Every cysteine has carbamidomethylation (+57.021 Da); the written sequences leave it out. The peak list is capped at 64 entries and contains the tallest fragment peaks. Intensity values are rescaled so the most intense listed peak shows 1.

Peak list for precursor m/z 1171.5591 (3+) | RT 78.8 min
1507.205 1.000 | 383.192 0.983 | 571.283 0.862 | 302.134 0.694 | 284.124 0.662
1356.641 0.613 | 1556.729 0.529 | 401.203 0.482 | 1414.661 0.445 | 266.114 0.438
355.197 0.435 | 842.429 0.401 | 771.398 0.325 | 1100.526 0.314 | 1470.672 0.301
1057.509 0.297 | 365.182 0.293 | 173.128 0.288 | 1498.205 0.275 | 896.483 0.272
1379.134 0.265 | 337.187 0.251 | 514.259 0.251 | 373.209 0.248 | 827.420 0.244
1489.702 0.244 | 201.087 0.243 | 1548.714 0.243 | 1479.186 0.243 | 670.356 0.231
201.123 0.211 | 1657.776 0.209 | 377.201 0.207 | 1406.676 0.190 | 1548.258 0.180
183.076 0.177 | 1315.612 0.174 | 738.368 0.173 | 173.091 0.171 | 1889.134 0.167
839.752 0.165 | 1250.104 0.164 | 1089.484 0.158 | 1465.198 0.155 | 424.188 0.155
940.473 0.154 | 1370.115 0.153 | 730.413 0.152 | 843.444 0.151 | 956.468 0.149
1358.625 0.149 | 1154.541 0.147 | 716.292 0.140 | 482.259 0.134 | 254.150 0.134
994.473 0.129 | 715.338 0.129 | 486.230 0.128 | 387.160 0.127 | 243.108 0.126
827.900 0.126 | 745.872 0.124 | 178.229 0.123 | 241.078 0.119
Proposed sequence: EATVVGQAEEATVDRAEEATVGQAEEATVGHTEK [90%]
Monoisotopic mass: 3511.6550 Da
Bond coverage: 16 of 33
Protein: A-kinase anchor protein 5 (Akap5, D3YVF0)
Residues: 425-458
Protein's organism: Mus musculus
Precursor neutral mass: 3511.655 Da
Residues whose order the peaks leave open: E1-A2, G6-Q7, A11-R15, A16-V21, G22-A24, T32-K34
Identified fragments: 173.091 a2, 173.128 internal-TV-CO, 183.076 b2-H2O, 201.087 b2, 201.123 internal-TV, 284.124 b3-H2O, 302.134 b3, 373.209 a4, 377.201 y3, 383.192 b4-H2O, 401.203 b4, 482.259 b5-H2O, 486.230 internal-RAEE, 514.259 y4, 571.283 y5, 670.356 y6, 738.368 b8-H2O, 771.398 y7, 842.429 y8, 1100.526 y10, 1154.541 y11-NH3, 1250.104 y24++, 1356.641 y13, 1370.115 y26-H2O++, 1379.134 y26++, 1414.661 y27++, 1498.205 y29-H2O++, 1507.205 y29++, 1556.729 b15

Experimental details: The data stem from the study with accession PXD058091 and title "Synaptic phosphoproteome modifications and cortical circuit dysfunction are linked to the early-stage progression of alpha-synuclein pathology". The sample analysed here came from Mus musculus. Protein cleavage by trypsin. Which instrument and fragmentation? Orbitrap Fusion Lumos and HCD.